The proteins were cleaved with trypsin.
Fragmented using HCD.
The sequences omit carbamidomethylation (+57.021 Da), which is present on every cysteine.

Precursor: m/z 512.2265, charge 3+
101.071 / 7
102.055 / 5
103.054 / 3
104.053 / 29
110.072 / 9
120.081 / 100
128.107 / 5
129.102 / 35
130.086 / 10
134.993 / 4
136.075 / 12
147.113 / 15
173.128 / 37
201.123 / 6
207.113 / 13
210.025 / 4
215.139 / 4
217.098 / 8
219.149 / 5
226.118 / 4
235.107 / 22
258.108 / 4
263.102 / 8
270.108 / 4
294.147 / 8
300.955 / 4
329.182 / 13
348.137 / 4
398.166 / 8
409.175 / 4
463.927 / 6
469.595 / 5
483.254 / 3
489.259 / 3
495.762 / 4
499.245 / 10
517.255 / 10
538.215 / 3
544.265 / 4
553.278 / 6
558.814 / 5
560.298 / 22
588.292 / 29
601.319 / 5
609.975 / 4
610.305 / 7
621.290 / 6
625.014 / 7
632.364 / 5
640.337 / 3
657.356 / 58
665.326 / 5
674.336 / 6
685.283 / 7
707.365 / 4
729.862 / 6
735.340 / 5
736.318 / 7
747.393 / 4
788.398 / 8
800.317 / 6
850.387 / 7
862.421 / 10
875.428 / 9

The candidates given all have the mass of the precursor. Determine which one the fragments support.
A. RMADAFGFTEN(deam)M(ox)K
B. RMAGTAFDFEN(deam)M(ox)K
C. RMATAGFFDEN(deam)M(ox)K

B
Series b and y, matched ions: 4 for A, 9 for B and 6 for C.

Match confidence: 99%
Assigned peaks: 120.081 = imm. F, 129.102 = y(1)-H2O, 588.292 = b(6), 104.053 = imm. M, 560.298 = a(6), 147.113 = y(1), 499.245 = b(5)-H2O, 130.086 = y(1)-NH3, 517.255 = b(5), 294.147 = y(2), 850.387 = b(8), 736.318 = y(6)-CH4SO, 685.283 = y(5), 800.317 = y(6), 621.290 = y(5)-CH4SO, 102.055 = imm. E, 409.175 = y(3), 489.259 = a(5), 538.215 = y(4)